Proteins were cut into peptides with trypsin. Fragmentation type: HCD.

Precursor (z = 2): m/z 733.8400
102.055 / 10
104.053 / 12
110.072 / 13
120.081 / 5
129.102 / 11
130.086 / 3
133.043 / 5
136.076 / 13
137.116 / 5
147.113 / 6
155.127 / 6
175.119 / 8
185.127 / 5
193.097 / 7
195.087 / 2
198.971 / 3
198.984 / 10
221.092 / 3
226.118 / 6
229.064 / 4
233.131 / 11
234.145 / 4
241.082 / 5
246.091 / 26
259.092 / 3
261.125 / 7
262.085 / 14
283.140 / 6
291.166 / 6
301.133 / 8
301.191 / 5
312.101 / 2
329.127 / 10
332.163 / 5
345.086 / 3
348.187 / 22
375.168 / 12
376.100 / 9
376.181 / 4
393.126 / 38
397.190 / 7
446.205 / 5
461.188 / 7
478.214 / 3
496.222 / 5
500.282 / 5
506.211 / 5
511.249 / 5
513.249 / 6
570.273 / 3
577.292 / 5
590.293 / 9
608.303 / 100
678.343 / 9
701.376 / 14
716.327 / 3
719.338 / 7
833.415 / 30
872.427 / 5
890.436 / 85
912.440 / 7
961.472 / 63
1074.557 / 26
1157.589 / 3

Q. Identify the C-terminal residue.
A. K, lysine.

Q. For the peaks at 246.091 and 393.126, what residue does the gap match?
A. The step is 147.035; methionine (M) with oxidation has residue mass 147.035 and matches it.

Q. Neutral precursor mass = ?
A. The value is 1465.665 Da, the product of (m/z − 1.00728) and 2.

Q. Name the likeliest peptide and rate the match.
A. MNM(ox)LAGPQPYGGSK
Certainty: good
Close rivals: none

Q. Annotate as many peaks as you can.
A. 608.303 = y6 | 890.436 = y9 | 961.472 = y10 | 393.126 = b3 | 833.415 = y8 | 246.091 = b2 | 1074.557 = y11 | 348.187 = y4 | 262.085 = internal-NM(ox) | 136.076 = imm. Y | 104.053 = imm. M | 375.168 = internal-NM(ox)L | 129.102 = y1-H2O | 233.131 = internal-M(ox)L-CO | 329.127 = b3-CH4SO | 376.100 = b3-NH3 | 590.293 = y6-H2O | 261.125 = internal-M(ox)L | 193.097 = internal-YG-CO | 719.338 = y7-NH3 | 226.118 = internal-PQ | 513.249 = b5-CH4SO | 283.140 = internal-GPQ | 147.113 = y1 | 291.166 = y3 | 446.205 = internal-NM(ox)LA | 511.249 = y5 | 506.211 = b4 | 332.163 = internal-M(ox)LA | 185.127 = internal-LA | 872.427 = y9-H2O | 229.064 = b2-NH3 | 234.145 = y2 | 130.086 = y1-NH3 | 1157.589 = y12-CH4SO | 221.092 = internal-YG | 478.214 = a4 | 570.273 = b6-CH4SO

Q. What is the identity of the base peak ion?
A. Ion y6 is the peak at m/z 608.303: the last 6 residues (PYGGSK), charge 1+.